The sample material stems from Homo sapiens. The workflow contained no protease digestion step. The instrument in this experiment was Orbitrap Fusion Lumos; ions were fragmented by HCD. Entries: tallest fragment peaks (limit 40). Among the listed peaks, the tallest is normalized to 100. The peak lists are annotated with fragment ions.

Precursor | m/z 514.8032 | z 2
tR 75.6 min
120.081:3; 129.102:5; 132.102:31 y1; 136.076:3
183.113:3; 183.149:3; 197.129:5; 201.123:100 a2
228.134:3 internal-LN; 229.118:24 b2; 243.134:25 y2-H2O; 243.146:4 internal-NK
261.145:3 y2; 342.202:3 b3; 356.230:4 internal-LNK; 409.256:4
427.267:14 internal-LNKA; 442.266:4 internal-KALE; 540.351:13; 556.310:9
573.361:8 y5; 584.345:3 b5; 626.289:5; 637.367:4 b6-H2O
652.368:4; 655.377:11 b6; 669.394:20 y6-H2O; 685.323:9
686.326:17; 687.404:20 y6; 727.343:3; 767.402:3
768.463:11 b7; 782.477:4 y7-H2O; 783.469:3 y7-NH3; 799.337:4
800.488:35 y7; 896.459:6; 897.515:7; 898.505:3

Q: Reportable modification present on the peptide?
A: No, none to report.

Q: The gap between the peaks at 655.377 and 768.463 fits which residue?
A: The spacing comes out at 113.086. That corresponds to leucine or isoleucine (L/I), residue mass 113.084.

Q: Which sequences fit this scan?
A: DILNKALEL (0.99)

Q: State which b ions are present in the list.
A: b2, b3, b5, b6 and b7.